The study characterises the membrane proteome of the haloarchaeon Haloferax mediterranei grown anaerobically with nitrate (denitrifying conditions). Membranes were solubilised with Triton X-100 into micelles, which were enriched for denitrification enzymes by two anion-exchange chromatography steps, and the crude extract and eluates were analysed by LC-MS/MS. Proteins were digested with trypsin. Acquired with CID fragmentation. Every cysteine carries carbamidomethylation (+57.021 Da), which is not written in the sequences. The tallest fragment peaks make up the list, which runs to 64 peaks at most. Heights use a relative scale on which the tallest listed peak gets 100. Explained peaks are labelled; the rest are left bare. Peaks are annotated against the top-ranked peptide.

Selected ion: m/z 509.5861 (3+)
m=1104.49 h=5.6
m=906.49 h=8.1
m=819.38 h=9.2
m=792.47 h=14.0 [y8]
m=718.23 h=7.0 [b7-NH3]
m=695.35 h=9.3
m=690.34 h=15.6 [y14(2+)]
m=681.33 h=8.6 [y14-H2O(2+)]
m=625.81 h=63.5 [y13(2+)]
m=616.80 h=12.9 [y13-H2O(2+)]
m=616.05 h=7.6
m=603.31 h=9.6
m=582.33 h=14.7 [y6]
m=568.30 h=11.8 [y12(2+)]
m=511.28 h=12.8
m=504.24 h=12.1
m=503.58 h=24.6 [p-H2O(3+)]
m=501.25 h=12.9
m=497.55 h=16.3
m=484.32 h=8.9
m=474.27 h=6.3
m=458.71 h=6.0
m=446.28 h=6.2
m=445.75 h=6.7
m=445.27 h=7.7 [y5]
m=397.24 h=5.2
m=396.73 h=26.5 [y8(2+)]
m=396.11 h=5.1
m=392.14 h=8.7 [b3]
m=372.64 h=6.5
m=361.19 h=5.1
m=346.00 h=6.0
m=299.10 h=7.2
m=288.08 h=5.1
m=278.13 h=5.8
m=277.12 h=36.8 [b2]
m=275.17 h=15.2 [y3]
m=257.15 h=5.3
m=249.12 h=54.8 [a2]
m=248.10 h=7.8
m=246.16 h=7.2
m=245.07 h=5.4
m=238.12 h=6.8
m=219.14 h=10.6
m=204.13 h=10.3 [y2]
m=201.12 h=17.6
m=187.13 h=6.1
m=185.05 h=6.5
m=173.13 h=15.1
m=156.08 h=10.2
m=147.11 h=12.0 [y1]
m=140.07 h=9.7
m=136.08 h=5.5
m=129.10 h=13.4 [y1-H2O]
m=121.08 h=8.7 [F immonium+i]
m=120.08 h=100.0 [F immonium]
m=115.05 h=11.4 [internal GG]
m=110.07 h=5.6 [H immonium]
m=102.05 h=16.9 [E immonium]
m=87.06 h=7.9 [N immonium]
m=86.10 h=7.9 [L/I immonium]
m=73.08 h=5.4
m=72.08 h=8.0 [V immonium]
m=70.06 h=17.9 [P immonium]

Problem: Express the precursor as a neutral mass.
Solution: Subtract 1.00728 from the m/z and multiply the result by 3: 1525.736 Da.

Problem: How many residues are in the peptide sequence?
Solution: 15 residues long.

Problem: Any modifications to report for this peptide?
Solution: Modifications to report: none.

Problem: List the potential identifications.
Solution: FEDDGGNPIHAVAGK
Chance of being right: 90%

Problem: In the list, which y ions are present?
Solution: y1, y2, y3, y5, y6, y8, y12, y13 and y14.

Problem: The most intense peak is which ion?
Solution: The ion observed at m/z 120.08 is F immonium. It represents the immonium ion of phenylalanine.